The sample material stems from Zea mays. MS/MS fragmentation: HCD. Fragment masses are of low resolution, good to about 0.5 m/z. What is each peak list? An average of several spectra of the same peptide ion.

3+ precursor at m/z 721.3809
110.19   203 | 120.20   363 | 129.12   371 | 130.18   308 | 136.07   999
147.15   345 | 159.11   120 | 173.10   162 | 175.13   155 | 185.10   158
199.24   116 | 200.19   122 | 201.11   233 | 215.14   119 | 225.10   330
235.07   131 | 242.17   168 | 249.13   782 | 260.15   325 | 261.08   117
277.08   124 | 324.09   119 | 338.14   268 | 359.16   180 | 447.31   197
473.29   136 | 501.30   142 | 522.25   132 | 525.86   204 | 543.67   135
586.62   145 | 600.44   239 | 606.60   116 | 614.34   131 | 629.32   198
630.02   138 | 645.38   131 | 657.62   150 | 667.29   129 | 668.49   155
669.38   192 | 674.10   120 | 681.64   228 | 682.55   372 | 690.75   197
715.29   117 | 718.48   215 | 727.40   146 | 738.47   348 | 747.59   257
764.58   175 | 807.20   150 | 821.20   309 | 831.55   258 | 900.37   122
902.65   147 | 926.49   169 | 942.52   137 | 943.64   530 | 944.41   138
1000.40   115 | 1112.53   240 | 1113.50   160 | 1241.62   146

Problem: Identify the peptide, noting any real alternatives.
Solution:
  YISHLIGHEGEGSLFYVLK: very strong

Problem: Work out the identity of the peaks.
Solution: Imm-H at 110.19, Imm-F at 120.20, y1-H2O at 129.12, Imm-Y at 136.07, y1 at 147.15, a2 at 249.13, y2 at 260.15, b2 at 277.08, y3 at 359.16, b4 at 501.30, y4 at 522.25, b9++ at 525.86, y16+++ at 600.44, b5 at 614.34, y18+++ at 667.29, y5 at 669.38, b13++ at 690.75, y13++ at 718.48, b6 at 727.40, b14-H2O++ at 738.47, b14++ at 747.59, b15++ at 821.20, y15++ at 831.55, y16++ at 900.37, b16++ at 902.65, y8 at 926.49, y17++ at 943.64, y18++ at 1000.40, y10 at 1112.53, y10 iso1 at 1113.50, y11 at 1241.62

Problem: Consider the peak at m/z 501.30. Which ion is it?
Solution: That's b4 at m/z 501.30, in other words the first 4 residues (YISH), charge 1+.